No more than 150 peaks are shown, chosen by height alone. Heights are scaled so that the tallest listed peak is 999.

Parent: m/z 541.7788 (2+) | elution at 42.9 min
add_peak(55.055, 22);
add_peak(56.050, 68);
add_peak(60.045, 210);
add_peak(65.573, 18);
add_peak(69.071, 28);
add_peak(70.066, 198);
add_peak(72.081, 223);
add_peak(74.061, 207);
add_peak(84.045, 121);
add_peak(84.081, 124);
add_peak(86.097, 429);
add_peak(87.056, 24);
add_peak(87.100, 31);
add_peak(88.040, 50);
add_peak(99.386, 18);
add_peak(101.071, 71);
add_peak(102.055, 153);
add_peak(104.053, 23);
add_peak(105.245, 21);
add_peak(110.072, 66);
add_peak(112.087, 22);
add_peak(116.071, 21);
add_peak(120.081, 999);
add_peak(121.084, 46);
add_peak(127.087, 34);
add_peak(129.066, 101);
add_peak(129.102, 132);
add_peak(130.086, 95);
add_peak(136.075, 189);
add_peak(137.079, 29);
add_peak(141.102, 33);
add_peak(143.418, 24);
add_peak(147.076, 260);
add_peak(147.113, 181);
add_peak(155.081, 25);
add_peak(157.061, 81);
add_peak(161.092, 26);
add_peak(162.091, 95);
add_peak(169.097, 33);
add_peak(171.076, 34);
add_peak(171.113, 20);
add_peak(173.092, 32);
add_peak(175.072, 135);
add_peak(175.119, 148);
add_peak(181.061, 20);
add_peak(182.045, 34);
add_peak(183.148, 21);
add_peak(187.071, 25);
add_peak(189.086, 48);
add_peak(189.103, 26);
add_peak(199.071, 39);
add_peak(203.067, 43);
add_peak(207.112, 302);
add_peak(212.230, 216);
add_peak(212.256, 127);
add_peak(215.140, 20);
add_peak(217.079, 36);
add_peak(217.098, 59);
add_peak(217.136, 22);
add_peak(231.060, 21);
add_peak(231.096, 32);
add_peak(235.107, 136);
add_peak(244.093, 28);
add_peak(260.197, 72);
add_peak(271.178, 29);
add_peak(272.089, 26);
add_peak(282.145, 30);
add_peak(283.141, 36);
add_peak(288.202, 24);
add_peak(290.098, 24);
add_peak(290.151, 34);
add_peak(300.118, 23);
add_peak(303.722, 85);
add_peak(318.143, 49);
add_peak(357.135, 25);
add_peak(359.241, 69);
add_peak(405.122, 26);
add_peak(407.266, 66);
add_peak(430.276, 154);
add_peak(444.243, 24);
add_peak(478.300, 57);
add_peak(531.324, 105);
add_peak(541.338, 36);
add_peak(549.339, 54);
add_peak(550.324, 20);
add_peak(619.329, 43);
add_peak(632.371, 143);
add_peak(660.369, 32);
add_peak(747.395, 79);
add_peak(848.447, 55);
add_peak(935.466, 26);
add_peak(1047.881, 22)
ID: FSTDTTAALR
Estimated probability: 0.99
Calculated mass: 1081.5404 Da; Matched intensity: 44%; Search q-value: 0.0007; Observed mass: 1081.543 Da; Residues the ladder does not order: F1-S2
What each peak is:
60.045 S immonium
74.061 T immonium
86.097 L/I immonium
87.100 L/I immonium 13C
88.040 D immonium
112.087 R-NH3 immonium
120.081 F immonium
121.084 F immonium 13C
175.119 y1
207.112 a2
217.098 b2-H2O
235.107 b2
271.178 y2-NH3
288.202 y2
318.143 b3-H2O
359.241 y3
430.276 y4
531.324 y5
632.371 y6
747.395 y7
848.447 y8

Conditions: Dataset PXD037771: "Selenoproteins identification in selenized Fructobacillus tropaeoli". The origin of the sample is Fructobacillus tropaeoli. Sample details: strain: CRL 2034; material: cell-free extract; medium: MRSf; time: 24 h growth; extract: size-exclusion chromatography selenium peak fraction, trypsin digest. The proteins had been digested by trypsin. Setup: Q Exactive HF, HCD.